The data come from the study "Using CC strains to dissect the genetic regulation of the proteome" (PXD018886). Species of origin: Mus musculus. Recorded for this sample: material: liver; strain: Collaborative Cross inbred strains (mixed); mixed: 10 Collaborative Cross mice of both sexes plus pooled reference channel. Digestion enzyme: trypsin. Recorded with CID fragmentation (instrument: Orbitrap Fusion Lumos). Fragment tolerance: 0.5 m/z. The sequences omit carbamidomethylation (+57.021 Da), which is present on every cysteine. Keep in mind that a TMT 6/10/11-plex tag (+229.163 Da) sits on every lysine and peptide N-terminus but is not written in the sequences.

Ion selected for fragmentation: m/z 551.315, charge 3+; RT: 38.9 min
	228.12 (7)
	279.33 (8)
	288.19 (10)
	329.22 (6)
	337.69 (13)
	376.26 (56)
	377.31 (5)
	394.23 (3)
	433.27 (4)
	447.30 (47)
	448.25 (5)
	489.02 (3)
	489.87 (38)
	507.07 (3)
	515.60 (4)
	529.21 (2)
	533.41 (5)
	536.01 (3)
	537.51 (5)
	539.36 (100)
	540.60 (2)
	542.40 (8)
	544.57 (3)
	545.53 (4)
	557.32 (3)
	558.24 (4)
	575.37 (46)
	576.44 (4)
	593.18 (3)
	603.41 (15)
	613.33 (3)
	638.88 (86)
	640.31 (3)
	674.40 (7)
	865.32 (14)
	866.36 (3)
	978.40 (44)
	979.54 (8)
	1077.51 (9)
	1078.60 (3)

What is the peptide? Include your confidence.
EIDDYIVQAK (confidence 99%)

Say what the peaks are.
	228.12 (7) ?
	279.33 (8) ?
	288.19 (10) y3++
	329.22 (6) ?
	337.69 (13) y4++
	376.26 (56) y1+
	377.31 (5) y1+ M+1
	394.23 (3) y5++
	433.27 (4) b5++
	447.30 (47) y2+
	448.25 (5) y2+ M+1
	489.02 (3) ?
	489.87 (38) b6++
	507.07 (3) ?
	515.60 (4) ?
	529.21 (2) ?
	533.41 (5) y7++
	536.01 (3) ?
	537.51 (5) ?
	539.36 (100) b7++
	540.60 (2) ?
	542.40 (8) ?
	544.57 (3) ?
	545.53 (4) ?
	557.32 (3) y3-H2O+
	558.24 (4) y3-NH3+
	575.37 (46) y3+
	576.44 (4) y3+ M+1
	593.18 (3) ?
	603.41 (15) b8++
	613.33 (3) ?
	638.88 (86) b9++
	640.31 (3) ?
	674.40 (7) y4+
	865.32 (14) b5+
	866.36 (3) b5+ M+1
	978.40 (44) b6+
	979.54 (8) b6+ M+1
	1077.51 (9) b7+
	1078.60 (3) b7+ M+1

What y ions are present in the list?
y1, y2, y3, y4, y5 and y7.